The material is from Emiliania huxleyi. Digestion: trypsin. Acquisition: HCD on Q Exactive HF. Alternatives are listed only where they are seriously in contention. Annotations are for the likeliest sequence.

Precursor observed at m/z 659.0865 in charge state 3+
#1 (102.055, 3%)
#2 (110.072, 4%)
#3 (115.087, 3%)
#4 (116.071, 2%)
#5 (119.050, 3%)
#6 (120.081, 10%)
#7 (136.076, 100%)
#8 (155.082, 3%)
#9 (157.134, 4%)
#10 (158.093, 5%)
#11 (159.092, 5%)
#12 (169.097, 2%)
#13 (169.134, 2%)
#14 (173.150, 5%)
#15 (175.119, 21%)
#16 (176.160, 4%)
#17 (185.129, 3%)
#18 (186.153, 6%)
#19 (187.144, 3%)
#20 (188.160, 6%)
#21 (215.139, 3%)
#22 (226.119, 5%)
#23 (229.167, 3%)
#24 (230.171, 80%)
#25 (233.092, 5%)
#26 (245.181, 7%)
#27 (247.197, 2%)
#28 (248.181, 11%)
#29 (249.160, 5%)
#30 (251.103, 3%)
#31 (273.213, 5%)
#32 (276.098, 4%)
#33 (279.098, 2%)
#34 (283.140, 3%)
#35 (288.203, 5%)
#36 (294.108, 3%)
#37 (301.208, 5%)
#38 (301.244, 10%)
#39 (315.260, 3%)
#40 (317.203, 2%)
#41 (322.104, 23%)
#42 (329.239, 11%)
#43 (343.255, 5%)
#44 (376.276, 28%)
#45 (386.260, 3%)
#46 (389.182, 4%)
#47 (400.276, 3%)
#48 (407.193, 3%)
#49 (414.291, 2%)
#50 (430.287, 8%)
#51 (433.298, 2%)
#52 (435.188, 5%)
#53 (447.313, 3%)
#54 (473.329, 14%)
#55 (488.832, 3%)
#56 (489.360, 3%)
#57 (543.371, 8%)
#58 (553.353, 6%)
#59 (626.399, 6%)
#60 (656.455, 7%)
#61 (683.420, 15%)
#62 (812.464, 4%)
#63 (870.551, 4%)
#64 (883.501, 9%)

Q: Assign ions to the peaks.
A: 230.17: cleaved tag, 376.28: y1, 329.24: b1, 301.24: a1, 543.37: b3, 430.29: b2, 656.46: b4, 553.35: y6 2+, 870.55: b6, 488.83: y5 2+, 102.06: E immonium

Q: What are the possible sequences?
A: (+229.16)-VTLLVDEAATK(+229.16)K(+229.16), 0.99

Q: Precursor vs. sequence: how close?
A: The computed m/z is 659.0851; the error is therefore +2.2 ppm.

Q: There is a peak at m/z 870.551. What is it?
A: Peak m/z 870.551 -> b6: the first 6 residues (VTLLVD), charge 1+.

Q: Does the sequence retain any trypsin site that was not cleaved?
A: Total missed: 1 (after K11).